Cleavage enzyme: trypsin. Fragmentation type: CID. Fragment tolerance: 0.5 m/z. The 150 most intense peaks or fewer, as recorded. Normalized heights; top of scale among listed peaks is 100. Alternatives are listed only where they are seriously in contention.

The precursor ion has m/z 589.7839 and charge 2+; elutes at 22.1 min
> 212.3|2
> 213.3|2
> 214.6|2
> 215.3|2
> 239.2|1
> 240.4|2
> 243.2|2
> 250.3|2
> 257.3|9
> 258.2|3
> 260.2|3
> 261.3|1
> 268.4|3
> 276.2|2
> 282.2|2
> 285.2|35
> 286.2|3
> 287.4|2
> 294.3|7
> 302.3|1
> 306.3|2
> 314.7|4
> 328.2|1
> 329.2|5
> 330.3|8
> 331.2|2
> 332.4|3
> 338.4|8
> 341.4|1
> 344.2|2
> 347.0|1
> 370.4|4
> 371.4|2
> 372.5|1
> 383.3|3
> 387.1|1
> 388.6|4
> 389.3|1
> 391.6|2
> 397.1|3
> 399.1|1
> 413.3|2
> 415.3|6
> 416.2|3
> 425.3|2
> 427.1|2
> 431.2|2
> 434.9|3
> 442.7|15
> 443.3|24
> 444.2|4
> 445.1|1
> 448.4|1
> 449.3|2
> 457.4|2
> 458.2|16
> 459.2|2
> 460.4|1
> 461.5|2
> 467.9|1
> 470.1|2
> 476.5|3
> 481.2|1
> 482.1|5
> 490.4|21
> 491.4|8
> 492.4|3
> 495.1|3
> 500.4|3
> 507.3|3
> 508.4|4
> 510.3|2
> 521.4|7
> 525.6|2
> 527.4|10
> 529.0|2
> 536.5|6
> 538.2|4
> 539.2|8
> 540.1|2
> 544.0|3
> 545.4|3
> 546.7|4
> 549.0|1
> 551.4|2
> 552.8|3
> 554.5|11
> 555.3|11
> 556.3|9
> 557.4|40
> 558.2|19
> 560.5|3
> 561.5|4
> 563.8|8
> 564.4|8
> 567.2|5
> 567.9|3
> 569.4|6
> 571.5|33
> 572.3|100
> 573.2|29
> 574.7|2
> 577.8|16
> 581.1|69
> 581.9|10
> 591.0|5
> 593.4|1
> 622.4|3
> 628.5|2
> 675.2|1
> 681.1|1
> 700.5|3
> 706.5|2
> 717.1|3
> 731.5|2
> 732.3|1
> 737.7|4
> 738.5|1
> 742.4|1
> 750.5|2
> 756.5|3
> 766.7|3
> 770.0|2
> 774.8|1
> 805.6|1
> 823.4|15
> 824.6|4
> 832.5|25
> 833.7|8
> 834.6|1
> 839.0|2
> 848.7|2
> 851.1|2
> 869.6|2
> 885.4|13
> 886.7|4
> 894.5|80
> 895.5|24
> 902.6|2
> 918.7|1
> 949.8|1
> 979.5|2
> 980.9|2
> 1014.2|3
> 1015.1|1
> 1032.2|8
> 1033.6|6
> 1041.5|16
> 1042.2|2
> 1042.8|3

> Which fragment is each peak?
257.3 (a2), 285.2 (b2), 294.3 (y2), 413.3 (b4), 443.3 (b8^2), 527.4 (b5), 581.1 (prec-H2O^2), 756.5 (b7), 823.4 (y7), 824.6 (y7 isotope), 885.4 (b8), 894.5 (y8), 895.5 (y8 isotope), 1041.5 (y9)

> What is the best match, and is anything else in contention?
HFAGNTQEFK (very high, 99%)